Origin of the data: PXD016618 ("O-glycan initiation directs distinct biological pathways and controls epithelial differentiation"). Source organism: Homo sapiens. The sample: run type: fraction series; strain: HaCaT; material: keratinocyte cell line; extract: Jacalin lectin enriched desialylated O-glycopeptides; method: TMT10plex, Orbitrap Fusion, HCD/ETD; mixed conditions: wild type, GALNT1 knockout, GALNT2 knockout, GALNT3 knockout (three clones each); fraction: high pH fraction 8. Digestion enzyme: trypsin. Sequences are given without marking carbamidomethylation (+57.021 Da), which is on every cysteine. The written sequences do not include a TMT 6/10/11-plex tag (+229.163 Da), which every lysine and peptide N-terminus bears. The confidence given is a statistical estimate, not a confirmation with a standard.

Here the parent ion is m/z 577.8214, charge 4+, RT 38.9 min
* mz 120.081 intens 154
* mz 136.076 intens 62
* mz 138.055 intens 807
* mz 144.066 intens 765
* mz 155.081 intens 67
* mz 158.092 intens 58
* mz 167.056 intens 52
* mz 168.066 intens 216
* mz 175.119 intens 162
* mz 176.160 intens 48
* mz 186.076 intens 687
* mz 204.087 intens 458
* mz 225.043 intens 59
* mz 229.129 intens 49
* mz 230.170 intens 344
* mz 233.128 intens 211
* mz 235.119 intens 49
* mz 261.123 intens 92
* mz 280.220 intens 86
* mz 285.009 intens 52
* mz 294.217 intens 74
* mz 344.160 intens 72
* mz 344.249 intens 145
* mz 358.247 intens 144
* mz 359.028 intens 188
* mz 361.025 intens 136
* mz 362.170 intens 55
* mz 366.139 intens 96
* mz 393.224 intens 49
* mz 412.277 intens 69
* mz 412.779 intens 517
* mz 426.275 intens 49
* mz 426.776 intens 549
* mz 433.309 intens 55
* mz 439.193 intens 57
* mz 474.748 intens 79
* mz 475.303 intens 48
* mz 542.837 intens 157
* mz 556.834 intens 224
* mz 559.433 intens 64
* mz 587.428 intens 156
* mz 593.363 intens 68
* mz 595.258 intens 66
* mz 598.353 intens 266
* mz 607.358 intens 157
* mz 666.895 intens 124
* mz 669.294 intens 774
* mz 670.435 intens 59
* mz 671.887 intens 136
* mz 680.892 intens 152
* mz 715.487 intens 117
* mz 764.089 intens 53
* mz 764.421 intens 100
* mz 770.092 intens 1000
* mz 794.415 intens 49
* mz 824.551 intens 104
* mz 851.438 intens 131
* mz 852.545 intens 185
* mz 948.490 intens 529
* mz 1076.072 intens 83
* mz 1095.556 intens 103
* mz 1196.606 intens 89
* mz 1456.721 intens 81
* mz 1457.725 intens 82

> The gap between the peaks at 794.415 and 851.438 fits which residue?
The gap amounts to 57.023; the matching residue is glycine (G) at residue mass 57.021.

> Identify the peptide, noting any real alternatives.
1. KQHPYTFPGGSGTVFAR (prob. 0.99)

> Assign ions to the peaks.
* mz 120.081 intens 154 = imm F
* mz 136.076 intens 62 = imm Y
* mz 138.055 intens 807 = ?
* mz 144.066 intens 765 = ?
* mz 155.081 intens 67 = ?
* mz 158.092 intens 58 = y1-NH3
* mz 167.056 intens 52 = ?
* mz 168.066 intens 216 = ?
* mz 175.119 intens 162 = y1
* mz 176.160 intens 48 = ?
* mz 186.076 intens 687 = ?
* mz 204.087 intens 458 = ?
* mz 225.043 intens 59 = ?
* mz 229.129 intens 49 = y2-NH3
* mz 230.170 intens 344 = intact tag
* mz 233.128 intens 211 = ?
* mz 235.119 intens 49 = ?
* mz 261.123 intens 92 = ?
* mz 280.220 intens 86 = ?
* mz 285.009 intens 52 = ?
* mz 294.217 intens 74 = b1++
* mz 344.160 intens 72 = int PYT-H2O
* mz 344.249 intens 145 = ?
* mz 358.247 intens 144 = b2++
* mz 359.028 intens 188 = ?
* mz 361.025 intens 136 = ?
* mz 362.170 intens 55 = int PYT
* mz 366.139 intens 96 = ?
* mz 393.224 intens 49 = y3
* mz 412.277 intens 69 = ?
* mz 412.779 intens 517 = ?
* mz 426.275 intens 49 = ?
* mz 426.776 intens 549 = b3++
* mz 433.309 intens 55 = ?
* mz 439.193 intens 57 = ?
* mz 474.748 intens 79 = y10++
* mz 475.303 intens 48 = b4++
* mz 542.837 intens 157 = ?
* mz 556.834 intens 224 = b5++
* mz 559.433 intens 64 = a1
* mz 587.428 intens 156 = b1
* mz 593.363 intens 68 = ?
* mz 595.258 intens 66 = ?
* mz 598.353 intens 266 = b6-H2O++
* mz 607.358 intens 157 = b6++
* mz 666.895 intens 124 = ?
* mz 669.294 intens 774 = ?
* mz 670.435 intens 59 = ?
* mz 671.887 intens 136 = b7-H2O++
* mz 680.892 intens 152 = b7++
* mz 715.487 intens 117 = b2
* mz 764.089 intens 53 = ?
* mz 764.421 intens 100 = ?
* mz 770.092 intens 1000 = precursor+++
* mz 794.415 intens 49 = y8
* mz 824.551 intens 104 = a3
* mz 851.438 intens 131 = y9
* mz 852.545 intens 185 = b3
* mz 948.490 intens 529 = y10
* mz 1076.072 intens 83 = ?
* mz 1095.556 intens 103 = y11
* mz 1196.606 intens 89 = y12
* mz 1456.721 intens 81 = y14
* mz 1457.725 intens 82 = y14 iso1

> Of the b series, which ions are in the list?
b1, b2, b3, b4, b5, b6 and b7.

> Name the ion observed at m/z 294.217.
m/z 294.217 represents b1++, namely the first residue (K), charge 2+.

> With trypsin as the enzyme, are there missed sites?
Yes, 1: after K1.